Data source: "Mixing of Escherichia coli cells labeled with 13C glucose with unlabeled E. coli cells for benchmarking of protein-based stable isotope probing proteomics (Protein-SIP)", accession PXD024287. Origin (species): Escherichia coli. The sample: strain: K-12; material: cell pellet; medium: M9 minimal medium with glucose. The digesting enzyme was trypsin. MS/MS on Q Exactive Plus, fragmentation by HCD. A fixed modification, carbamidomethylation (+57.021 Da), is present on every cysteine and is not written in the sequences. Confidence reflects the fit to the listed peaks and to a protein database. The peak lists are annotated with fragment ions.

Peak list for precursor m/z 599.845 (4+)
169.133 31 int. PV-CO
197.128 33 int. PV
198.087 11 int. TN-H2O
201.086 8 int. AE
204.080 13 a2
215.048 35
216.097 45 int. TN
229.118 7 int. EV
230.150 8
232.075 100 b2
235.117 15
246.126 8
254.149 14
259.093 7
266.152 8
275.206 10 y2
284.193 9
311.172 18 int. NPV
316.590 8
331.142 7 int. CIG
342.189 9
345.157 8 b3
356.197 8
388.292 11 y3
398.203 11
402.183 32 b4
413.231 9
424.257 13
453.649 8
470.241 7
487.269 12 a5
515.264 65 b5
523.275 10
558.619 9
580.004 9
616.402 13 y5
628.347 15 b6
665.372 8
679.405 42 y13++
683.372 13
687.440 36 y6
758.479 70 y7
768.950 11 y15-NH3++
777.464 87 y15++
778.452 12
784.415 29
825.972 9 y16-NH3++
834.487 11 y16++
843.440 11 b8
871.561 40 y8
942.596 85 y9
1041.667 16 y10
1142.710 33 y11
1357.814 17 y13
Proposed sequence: ACIGIITNPVNTTVAIAAEVLKK
Chance of being right: 99%
Modifications: only the fixed ones; Calculated mass: 2395.3509 Da; Share of listed intensity explained: 77%; Bonds covered: 17 of 22; Protein match: Malate dehydrogenase (mdh, P61891); Location: 112-134; Measured neutral mass: 2395.351 Da